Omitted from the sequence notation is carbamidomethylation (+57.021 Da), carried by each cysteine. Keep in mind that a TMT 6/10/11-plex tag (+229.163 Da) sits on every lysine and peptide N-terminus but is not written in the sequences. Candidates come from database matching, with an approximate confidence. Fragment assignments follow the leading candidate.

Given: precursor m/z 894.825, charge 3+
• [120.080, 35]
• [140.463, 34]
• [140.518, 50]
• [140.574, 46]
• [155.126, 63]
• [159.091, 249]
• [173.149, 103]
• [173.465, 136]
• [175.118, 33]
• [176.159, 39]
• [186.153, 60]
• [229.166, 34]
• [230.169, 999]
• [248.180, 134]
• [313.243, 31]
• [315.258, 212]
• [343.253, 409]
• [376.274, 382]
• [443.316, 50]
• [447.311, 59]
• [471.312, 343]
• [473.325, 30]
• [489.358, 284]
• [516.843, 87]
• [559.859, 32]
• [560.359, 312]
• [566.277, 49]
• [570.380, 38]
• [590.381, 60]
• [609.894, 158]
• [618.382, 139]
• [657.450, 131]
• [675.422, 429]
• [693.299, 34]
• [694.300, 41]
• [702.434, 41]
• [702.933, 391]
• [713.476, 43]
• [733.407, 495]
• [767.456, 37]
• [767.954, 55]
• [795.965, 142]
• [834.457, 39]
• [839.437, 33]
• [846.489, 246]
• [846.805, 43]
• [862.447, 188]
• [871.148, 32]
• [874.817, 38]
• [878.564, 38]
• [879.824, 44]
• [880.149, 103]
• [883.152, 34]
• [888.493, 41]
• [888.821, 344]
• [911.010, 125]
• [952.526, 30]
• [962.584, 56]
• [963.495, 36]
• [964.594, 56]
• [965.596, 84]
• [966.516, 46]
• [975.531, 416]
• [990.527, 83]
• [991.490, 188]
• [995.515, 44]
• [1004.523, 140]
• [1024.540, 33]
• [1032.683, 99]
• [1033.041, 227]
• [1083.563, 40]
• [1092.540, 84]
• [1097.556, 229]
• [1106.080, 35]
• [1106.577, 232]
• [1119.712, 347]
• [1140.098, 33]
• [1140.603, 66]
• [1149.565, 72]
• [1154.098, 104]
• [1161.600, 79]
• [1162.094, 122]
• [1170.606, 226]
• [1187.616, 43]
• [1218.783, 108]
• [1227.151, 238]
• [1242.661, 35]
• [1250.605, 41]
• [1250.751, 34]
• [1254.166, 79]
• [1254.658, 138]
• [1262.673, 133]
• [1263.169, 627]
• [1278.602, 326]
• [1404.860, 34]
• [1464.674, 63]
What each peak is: y1 376.274, y2 489.358, y4 675.422, y5 1032.683, y5^2+ 516.843, y6 1119.712, y6^2+ 560.359, y7 1218.783, y7^2+ 609.894, y8 1404.860, y8^2+ 702.933, y9^2+ 767.456, y10^2+ 795.965, y11^2+ 846.489, y12^2+ 911.010, y13^2+ 975.531, y15^2+ 1106.577, y16^2+ 1170.606, b1 343.253, b2 471.312, b3 618.382, b4 733.407, b5 862.447, b6 991.490, b7 1092.540, b8 1149.565, b9 1278.602, b10 1464.674, b13^2+ 1004.523, b14^2+ 1033.041, b15^2+ 1097.556, b16^2+ 1154.098, y16-H2O^2+ 1161.600, y16-NH3^2+ 1162.094, b13-H2O^2+ 995.515, a1 315.258, a2 443.316, a3 590.381, a5 834.457, a6 963.495, a9 1250.605, p-H2O^3+ 888.821, F immonium 120.080, W immonium 159.091, whole tag 230.169, y9^2+ isotope 767.954
Call: LQFDEETGEWVSKGELK 99%
Mods: only the fixed ones
Chemical formula: C113[13C]12H195N24[15N]3O37
Calculated monoisotopic mass: 2681.4521 Da
Share of listed intensity explained: 73%
Backbone bonds with an ion: 16 of 16
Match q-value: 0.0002
Protein: glutamine--tRNA ligase (CTHT_0030930, G0S470)
Location: 30-46
Neutral mass: 2681.453 Da
Order not shown by the fragments: none

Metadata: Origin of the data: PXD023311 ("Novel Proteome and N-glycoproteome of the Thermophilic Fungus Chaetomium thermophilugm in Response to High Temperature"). The origin of the sample is Thermochaetoides thermophila. The sample: strain: CGMCC 3.17990; material: mycelium; medium: CCM medium; time: 3 days growth; temperature: 30, 50 and 55 °C mixed in one TMT set; fraction: 14. For digestion, trypsin was used. The instrument was Q Exactive Plus, and the fragmentation method was HCD.